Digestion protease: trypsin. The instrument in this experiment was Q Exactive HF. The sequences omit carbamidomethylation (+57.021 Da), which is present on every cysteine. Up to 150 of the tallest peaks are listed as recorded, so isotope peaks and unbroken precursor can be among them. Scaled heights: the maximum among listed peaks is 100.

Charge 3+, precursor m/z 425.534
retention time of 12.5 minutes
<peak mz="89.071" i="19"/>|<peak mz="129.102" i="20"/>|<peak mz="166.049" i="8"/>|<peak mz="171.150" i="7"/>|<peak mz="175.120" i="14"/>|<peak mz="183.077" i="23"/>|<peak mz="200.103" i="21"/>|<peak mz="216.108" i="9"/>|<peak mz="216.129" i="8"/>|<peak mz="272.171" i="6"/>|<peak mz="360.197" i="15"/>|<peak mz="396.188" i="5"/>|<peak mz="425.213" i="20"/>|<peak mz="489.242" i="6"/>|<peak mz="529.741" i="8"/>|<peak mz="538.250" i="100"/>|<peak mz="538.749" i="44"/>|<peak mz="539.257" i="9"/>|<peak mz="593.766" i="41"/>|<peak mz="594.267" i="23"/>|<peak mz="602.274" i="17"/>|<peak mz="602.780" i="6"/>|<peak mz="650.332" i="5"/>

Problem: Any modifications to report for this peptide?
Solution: No modifications to list.

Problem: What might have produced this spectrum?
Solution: AQWRDEENAR
Confidence: secure
Competing matches: none found

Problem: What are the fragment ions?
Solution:
538.250	y8++
538.749	y8++ isotope
593.766	y9-NH3++
594.267	y9-NH3++ isotope
183.077	b2-NH3+
200.103	b2+
602.274	y9++
360.197	y3+
175.120	y1+
529.741	y8-NH3++
602.780	y9++ isotope
489.242	y4+

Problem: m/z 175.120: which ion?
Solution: m/z 175.120: y1+, the last residue (R), charge 1+.

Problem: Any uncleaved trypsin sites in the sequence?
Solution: Cleavage was missed after R4, for a total of 1.

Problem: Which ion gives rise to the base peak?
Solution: m/z 538.250 represents y8++, namely the last 8 residues (WRDEENAR), charge 2+.